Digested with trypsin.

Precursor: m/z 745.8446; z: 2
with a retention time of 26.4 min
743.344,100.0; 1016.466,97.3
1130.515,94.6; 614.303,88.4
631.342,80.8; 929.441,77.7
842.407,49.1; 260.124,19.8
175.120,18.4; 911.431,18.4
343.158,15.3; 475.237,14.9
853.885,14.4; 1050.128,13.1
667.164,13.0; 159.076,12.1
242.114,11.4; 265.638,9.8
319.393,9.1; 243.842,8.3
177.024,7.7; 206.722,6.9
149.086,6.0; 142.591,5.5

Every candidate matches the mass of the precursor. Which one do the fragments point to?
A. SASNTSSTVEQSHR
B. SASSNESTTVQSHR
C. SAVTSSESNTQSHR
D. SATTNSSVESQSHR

Choose D, SATTNSSVESQSHR.

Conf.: secure, 99%
Identified fragments: 175.120 y1 +R, 614.303 y5, 743.344 y6 +E, 842.407 y7 +V, 929.441 y8 +S, 1016.466 y9 +S, 1130.515 y10 +N, 159.076 b2 +SA, 260.124 b3 +T, 911.431 y8-H2O, 242.114 b3-H2O, 343.158 b4-H2O